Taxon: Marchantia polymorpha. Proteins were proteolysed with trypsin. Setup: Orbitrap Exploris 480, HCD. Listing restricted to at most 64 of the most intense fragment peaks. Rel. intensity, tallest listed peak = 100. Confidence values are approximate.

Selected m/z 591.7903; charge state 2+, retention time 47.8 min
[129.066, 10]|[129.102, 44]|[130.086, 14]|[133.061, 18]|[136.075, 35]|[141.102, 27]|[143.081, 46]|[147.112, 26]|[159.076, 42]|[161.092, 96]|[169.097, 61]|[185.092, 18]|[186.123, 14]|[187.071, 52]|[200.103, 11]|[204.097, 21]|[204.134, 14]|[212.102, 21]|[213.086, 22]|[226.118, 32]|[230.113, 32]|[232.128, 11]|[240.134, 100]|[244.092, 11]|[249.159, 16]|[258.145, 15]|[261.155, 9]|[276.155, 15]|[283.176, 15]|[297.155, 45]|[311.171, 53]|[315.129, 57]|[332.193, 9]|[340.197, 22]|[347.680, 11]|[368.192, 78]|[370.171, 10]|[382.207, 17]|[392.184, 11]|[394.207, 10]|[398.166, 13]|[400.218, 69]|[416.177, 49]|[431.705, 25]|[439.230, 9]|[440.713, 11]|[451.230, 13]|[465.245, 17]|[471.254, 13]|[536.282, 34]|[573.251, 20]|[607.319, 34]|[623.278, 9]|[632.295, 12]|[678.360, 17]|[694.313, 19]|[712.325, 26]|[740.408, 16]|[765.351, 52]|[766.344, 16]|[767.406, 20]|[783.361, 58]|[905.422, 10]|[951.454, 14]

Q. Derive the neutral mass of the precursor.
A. Mass (neutral) 1181.566 Da, computed as (m/z − 1.00728) × 2.

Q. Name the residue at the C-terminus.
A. Alanine, symbol A.

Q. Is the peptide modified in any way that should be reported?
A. No modifications to list.

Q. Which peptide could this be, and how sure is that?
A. DAQTPGAAAPAAAA - 0.99

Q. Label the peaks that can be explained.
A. 143.08 y2-H2O | 159.08 a2 | 161.09 y2 | 187.07 b2 | 200.10 internal-GAA | 226.12 internal-PGA | 232.13 y3 | 240.13 internal-AAP | 297.16 internal-PGAA | 311.17 internal-AAAP | 315.13 b3 | 368.19 internal-PGAAA | 398.17 b4-H2O | 400.22 y5 | 416.18 b4 | 465.25 internal-PGAAAP | 471.25 y6 | 623.28 b7-H2O | 694.31 b8-H2O | 712.33 b8 | 765.35 b9-H2O | 767.41 y10 | 783.36 b9 | 951.45 b11

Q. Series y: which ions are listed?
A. y2, y3, y5, y6 and y10.

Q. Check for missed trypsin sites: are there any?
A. Zero missed sites.

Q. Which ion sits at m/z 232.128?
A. The signal at m/z 232.128 corresponds to y3, namely the last 3 residues (AAA), charge 1+.